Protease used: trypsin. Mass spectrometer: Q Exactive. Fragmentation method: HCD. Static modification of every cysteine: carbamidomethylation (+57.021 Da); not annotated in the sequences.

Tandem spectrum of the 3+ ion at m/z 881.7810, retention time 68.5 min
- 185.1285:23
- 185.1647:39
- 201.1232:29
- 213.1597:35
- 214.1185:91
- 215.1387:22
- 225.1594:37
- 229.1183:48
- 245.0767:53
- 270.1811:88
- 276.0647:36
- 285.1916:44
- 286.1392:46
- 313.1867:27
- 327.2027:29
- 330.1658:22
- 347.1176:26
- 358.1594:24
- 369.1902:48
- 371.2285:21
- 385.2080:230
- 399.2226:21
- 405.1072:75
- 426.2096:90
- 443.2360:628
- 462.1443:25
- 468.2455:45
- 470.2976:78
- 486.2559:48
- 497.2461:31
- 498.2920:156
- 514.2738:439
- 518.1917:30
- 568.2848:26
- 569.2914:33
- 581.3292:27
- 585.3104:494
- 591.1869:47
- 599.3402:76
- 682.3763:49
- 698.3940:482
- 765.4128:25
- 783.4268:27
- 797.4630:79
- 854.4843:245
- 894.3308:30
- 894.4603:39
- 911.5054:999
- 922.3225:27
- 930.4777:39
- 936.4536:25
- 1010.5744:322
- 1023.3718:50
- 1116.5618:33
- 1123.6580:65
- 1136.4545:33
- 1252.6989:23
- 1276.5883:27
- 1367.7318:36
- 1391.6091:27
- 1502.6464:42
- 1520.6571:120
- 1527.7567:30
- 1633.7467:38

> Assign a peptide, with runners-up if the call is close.
GVLDLTTTEWCDELVGGVLAAGPNR
Assignment confidence: 99%

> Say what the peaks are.
mz,ion
185.1285,int LA
185.1647,int VL-CO
201.1232,int LD-CO
213.1597,int VL
214.1185,int VGG
215.1387,int LT
229.1183,int LD
245.0767,int DE
270.1811,b3
276.0647,int CD
313.1867,int VGGV
327.2027,int LVGG
330.1658,int DLT
347.1176,int WC
358.1594,int DEL
369.1902,y3-NH3
385.2080,b4
399.2226,int ELVG
405.1072,int CDE
426.2096,y4-NH3
443.2360,y4
462.1443,int WCD
470.2976,a5
497.2461,y5-NH3
498.2920,b5
514.2738,y5
518.1917,int CDEL
568.2848,y6-NH3
581.3292,b6-H2O
585.3104,y6
591.1869,int EWCD
599.3402,b6
682.3763,b7-H2O
698.3940,y7
783.4268,b8-H2O
797.4630,y8
854.4843,y9
911.5054,y10
930.4777,b9
1010.5744,y11
1116.5618,b10
1123.6580,y12
1252.6989,y13
1276.5883,b11
1367.7318,y14
1391.6091,b12
1502.6464,b13-H2O
1520.6571,b13
1527.7567,y15
1633.7467,b14

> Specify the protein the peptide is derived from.
Uncharacterized protein, UPF0261 family (SAMN05660923_02908, A0A1H3EEV4, Tepidimicrobium xylanilyticum), residues 237 to 261.

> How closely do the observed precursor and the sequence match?
Calculation gives m/z 881.7743, hence an error of +7.6 ppm.

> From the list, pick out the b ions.
b3, b4, b5, b6, b9, b10, b11, b12, b13 and b14.